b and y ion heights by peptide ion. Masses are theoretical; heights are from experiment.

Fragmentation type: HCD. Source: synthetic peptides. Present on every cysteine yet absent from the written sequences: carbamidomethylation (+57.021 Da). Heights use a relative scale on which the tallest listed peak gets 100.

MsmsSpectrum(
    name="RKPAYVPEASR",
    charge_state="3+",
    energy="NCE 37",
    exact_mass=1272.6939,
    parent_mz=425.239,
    mzs=[175.1190, 191.6317, 227.1503, 262.1510, 280.1454, 285.2033, 308.6819, 333.1881, 358.2161, 453.2932, 462.2307, 559.2834, 616.3566, 658.3519, 715.4250, 821.4152],
    intensities=[14, 1, 1, 3, 23, 4, 7, 28, 1, 12, 29, 100, 22, 4, 3, 1],
    ann=["y1", "b3²⁺", "b4²⁺", "y2", "y5²⁺", "b2", "b5²⁺", "y3", "b6²⁺", "b4", "y4", "y5", "b5", "y6", "b6", "y7"]
)

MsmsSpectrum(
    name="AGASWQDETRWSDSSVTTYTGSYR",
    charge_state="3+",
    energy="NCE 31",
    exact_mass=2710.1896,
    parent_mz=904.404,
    mzs=[129.0659, 175.1190, 200.1030, 287.1350, 338.1823, 425.2143, 473.2143, 482.2358, 583.2834, 601.2729, 688.3049, 716.2998, 745.8184, 746.3468, 789.3344, 832.8504, 847.3945, 883.4106, 933.9345, 948.4421, 998.4557, 1047.5105, 1055.9692, 1102.4912, 1119.9985, 1134.5426, 1213.0382, 1221.5746, 1256.5542, 1288.5706, 1336.6016, 1375.6025, 1423.6335, 1490.6295],
    intensities=[24, 25, 18, 19, 5, 3, 9, 29, 52, 4, 3, 3, 4, 54, 3, 3, 54, 8, 13, 100, 19, 25, 26, 16, 25, 16, 15, 26, 9, 3, 10, 3, 6, 2],
    ann=["b2", "y1", "b3", "b4", "y2", "y3", "b5", "y4", "y5", "b6", "b12²⁺", "b7", "b13²⁺", "y6", "b14²⁺", "b15²⁺", "y7", "y15²⁺", "y16²⁺", "y8", "y17²⁺", "y9", "y18²⁺", "b10", "y19²⁺", "y10", "y20²⁺", "y11", "y21²⁺", "b11", "y12", "b12", "y13", "b13"]
)

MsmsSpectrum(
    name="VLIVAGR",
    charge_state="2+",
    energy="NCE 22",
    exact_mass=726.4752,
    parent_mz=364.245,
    mzs=[175.1190, 201.6266, 213.1598, 232.1404, 258.1686, 303.1775, 314.7107, 326.2438, 402.2459, 425.3122, 515.3300, 628.4141],
    intensities=[1, 1, 42, 2, 6, 19, 2, 6, 44, 1, 100, 12],
    ann=["y1", "y4²⁺", "b2", "y2", "y5²⁺", "y3", "y6²⁺", "b3", "y4", "b4", "y5", "y6"]
)

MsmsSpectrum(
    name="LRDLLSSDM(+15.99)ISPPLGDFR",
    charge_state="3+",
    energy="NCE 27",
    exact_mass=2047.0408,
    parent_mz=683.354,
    mzs=[175.1190, 270.1924, 322.1874, 349.7134, 352.6899, 385.2194, 393.2294, 401.2163, 437.2143, 444.7323, 450.7429, 494.2358, 498.3035, 524.2606, 574.7921, 580.8026, 607.3198, 611.3875, 624.3187, 672.8450, 698.4196, 704.3726, 785.4516, 801.4254, 832.4216, 888.4574, 900.4785, 1001.5414, 1047.5139, 1160.5980, 1247.6300],
    intensities=[1, 1, 15, 1, 7, 1, 1, 63, 1, 8, 9, 4, 2, 21, 1, 4, 3, 15, 25, 3, 7, 26, 4, 100, 1, 37, 14, 7, 24, 9, 15],
    ann=["y1", "b2", "y2", "b6²⁺", "y6²⁺", "b3", "b7²⁺", "y7²⁺", "y3", "y8²⁺", "b8²⁺", "y4", "b4", "b9²⁺", "y10²⁺", "b10²⁺", "y5", "b5", "b11²⁺", "b12²⁺", "b6", "y6", "b7", "y7", "y15²⁺", "y8", "b8", "y9", "b9", "b10", "b11"]
)

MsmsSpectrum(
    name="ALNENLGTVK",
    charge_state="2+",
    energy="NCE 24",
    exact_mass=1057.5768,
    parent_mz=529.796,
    mzs=[147.1128, 185.1284, 246.1812, 299.1714, 347.2289, 404.2504, 428.2140, 437.7351, 494.2771, 517.3344, 542.2569, 631.3774, 655.3409, 760.4199, 813.4101, 874.4629, 912.4785, 987.5469],
    intensities=[4, 32, 3, 6, 3, 11, 3, 27, 12, 6, 2, 15, 3, 20, 1, 100, 1, 1],
    ann=["y1", "b2", "y2", "b3", "y3", "y4", "b4", "y8²⁺", "y9²⁺", "y5", "b5", "y6", "b6", "y7", "b8", "y8", "b9", "y9"]
)

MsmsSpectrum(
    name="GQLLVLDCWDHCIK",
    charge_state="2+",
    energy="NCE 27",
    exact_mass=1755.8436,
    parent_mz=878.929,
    mzs=[147.1128, 186.0873, 260.1969, 299.1714, 412.2554, 420.2275, 509.7153, 511.3239, 557.2864, 567.2288, 623.7708, 624.4079, 672.3134, 673.3050, 729.8470, 739.4349, 749.3343, 786.3891, 850.4184, 858.3927, 899.4655, 1018.4233, 1085.5448, 1133.4503, 1200.5718, 1246.5343, 1337.6307, 1345.6028, 1458.6868, 1497.6614, 1571.7709, 1610.7454],
    intensities=[9, 60, 5, 94, 43, 14, 2, 32, 25, 2, 10, 7, 11, 20, 33, 5, 1, 34, 2, 11, 1, 32, 1, 60, 3, 100, 6, 65, 23, 4, 11, 5],
    ann=["y1", "b2", "y2", "b3", "b4", "y3", "y7²⁺", "b5", "y4", "y8²⁺", "y9²⁺", "b6", "y5", "y10²⁺", "y11²⁺", "b7", "b12²⁺", "y12²⁺", "y13²⁺", "y6", "b8", "y7", "b9", "y8", "b10", "y9", "b11", "y10", "y11", "b12", "y12", "b13"]
)

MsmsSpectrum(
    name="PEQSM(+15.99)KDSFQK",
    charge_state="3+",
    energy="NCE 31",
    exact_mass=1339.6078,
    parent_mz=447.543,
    mzs=[147.1128, 227.1026, 275.1714, 355.1612, 376.7005, 416.6789, 422.2398, 442.1932, 460.1949, 493.7342, 509.2718, 533.7291, 557.7635, 589.2286, 597.7584, 622.2848, 624.2988, 717.3236, 752.3937, 919.3826, 986.4612],
    intensities=[100, 89, 25, 56, 19, 23, 13, 57, 23, 23, 61, 21, 40, 28, 16, 94, 95, 14, 29, 11, 15],
    ann=["y1", "b2", "y2", "b3", "y6²⁺", "b7²⁺", "y3", "b4", "b8²⁺", "y8²⁺", "y4", "b9²⁺", "y9²⁺", "b5", "b10²⁺", "y10²⁺", "y5", "b6", "y6", "b8", "y8"]
)

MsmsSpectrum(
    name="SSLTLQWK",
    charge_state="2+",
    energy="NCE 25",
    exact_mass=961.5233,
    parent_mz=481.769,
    mzs=[147.1128, 175.0713, 287.6710, 288.1554, 333.1921, 389.2031, 394.7369, 461.2507, 502.2871, 574.3348, 675.3824, 788.4665],
    intensities=[26, 78, 3, 13, 37, 17, 9, 16, 3, 100, 87, 28],
    ann=["y1", "b2", "y4²⁺", "b3", "y2", "b4", "y6²⁺", "y3", "b5", "y4", "y5", "y6"]
)

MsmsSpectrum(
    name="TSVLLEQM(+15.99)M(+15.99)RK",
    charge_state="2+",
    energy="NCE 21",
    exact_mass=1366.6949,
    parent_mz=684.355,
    mzs=[288.1554, 401.2395, 540.7806, 590.3149, 597.2847, 643.3661, 725.3433, 854.3859, 967.4700, 1080.5540],
    intensities=[35, 37, 32, 68, 30, 28, 100, 97, 68, 32],
    ann=["b3", "b4", "y8²⁺", "y9²⁺", "y4", "b6", "y5", "y6", "y7", "y8"]
)

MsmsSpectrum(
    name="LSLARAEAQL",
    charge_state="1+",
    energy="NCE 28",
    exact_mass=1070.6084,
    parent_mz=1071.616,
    mzs=[541.3456, 612.3828, 741.4254, 812.4625, 940.5211, 958.5316],
    intensities=[22, 6, 47, 12, 31, 100],
    ann=["b5", "b6", "b7", "b8", "b9", "y9"]
)

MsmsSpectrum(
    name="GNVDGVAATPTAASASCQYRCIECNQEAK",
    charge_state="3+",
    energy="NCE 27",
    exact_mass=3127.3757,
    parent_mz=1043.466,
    mzs=[172.0717, 271.1401, 386.1670, 443.1885, 542.2569, 613.2940, 684.3311, 749.3246, 785.3788, 923.3875, 989.4578, 1002.4221, 1123.9830, 1172.5094, 1223.0332, 1258.5518, 1294.0703, 1343.6045, 1372.1152, 1429.6288],
    intensities=[17, 6, 6, 8, 16, 10, 5, 4, 7, 3, 3, 6, 4, 100, 50, 63, 96, 10, 18, 13],
    ann=["b2", "b3", "b4", "b5", "b6", "b7", "b8", "y6", "b9", "y14²⁺", "b20²⁺", "y16²⁺", "y19²⁺", "y20²⁺", "y21²⁺", "y22²⁺", "y23²⁺", "y24²⁺", "y25²⁺", "y26²⁺"]
)